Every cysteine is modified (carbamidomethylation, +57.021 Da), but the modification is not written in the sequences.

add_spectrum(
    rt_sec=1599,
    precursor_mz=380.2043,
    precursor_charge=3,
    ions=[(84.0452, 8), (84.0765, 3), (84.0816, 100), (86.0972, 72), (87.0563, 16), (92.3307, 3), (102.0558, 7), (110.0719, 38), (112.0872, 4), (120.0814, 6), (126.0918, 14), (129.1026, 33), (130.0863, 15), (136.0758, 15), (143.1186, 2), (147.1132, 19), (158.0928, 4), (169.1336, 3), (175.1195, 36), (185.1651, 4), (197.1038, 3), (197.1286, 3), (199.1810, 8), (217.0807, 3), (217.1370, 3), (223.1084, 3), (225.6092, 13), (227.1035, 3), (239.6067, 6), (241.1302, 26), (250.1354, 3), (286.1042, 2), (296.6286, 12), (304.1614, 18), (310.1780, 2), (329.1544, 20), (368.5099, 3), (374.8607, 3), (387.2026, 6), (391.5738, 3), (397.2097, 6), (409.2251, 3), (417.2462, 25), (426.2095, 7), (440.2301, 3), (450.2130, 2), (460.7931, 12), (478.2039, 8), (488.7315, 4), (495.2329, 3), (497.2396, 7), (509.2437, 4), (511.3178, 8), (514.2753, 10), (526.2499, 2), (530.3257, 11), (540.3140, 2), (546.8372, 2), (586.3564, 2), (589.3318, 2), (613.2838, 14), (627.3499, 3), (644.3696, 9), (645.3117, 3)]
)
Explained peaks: 175.1195 y1, 304.1614 y2, 417.2462 y3, 530.3257 y4, 644.3696 y5, 495.2329 b4, 158.0928 y1-NH3, 627.3499 y5-NH3, 497.2396 y8-NH3^2, 227.1035 b2-NH3, 478.2039 b4-NH3, 239.6067 b4-NH3^2, 296.6286 b5-NH3^2, 409.2251 b7-H2O^2, 84.0452 imm(E-H2O), 84.0816 imm(K-NH3), 86.0972 imm(L/I), 87.0563 imm(N), 102.0558 imm(E), 110.0719 imm(H), 112.0872 imm(R-NH3)
Candidate: KDNHNLIER (very high)
Modified residues: none; Formula: C47H79N17O16; Monoisotopic mass: 1137.5891 Da; Precursor error: +1.8 ppm; Explained intensity: 56%; Measured neutral mass: 1137.591 Da; Order not fixed by the main ion series: K1-H4

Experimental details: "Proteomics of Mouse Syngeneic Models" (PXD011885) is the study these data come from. Source species: Mus musculus. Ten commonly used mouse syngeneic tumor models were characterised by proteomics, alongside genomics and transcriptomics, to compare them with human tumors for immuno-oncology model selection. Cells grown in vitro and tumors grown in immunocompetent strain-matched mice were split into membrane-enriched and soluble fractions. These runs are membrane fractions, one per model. Sample conditions: strain: F9; tumor type: teratocarcinoma; extract: membrane-enriched fraction. Digestion of the proteins employed trypsin. MS2 spectra: HCD, acquired on Q Exactive.